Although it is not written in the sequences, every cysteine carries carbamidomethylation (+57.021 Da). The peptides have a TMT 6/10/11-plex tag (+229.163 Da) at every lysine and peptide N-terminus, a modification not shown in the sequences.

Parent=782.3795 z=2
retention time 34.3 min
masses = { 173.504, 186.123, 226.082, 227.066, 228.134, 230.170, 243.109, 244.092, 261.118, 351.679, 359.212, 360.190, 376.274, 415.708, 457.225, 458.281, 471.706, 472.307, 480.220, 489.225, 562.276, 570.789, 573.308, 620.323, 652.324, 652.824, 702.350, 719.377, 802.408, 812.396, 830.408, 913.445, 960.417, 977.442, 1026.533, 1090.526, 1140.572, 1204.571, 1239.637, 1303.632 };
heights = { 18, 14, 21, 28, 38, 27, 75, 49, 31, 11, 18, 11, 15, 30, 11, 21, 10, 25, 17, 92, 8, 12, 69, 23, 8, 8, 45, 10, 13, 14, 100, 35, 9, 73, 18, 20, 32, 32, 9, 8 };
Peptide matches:
#1 EVDEQM[Oxidation]LNVQN, probability 99%
Modified residues: oxidation on M6
Molecular formula: C61[13C]4H107N16[15N]O25S
Mass error: -0.3 ppm
Bonds covered: 9 of 10
Specificity: one end was not made by the enzyme
Order taken from the database: Q10-N11
Peak annotations:
m/z 261.118: y2 +QN
m/z 360.190: y3 +V
m/z 359.212: b1 +E
m/z 458.281: b2 +V
m/z 573.308: b3 +D
m/z 702.350: b4 +E
m/z 830.408: b5 +Q
m/z 977.442: b6 +M[Oxidation]
m/z 1090.526: b7 +L
m/z 1204.571: b8 +N
m/z 1303.632: b9 +V
m/z 243.109: y2-H2O
m/z 244.092: y2-NH3
m/z 812.396: b5-H2O
m/z 913.445: b6-CH4SO
m/z 960.417: b6-NH3
m/z 1026.533: b7-CH4SO
m/z 1140.572: b8-CH4SO
m/z 1239.637: b9-CH4SO
m/z 802.408: a5
m/z 228.134: int. LN
m/z 230.170: cleaved tag

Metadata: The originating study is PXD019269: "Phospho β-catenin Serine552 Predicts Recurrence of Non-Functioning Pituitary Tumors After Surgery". Sample source (organism): Homo sapiens. The protease here was trypsin. Data were collected with HCD fragmentation on LTQ Orbitrap.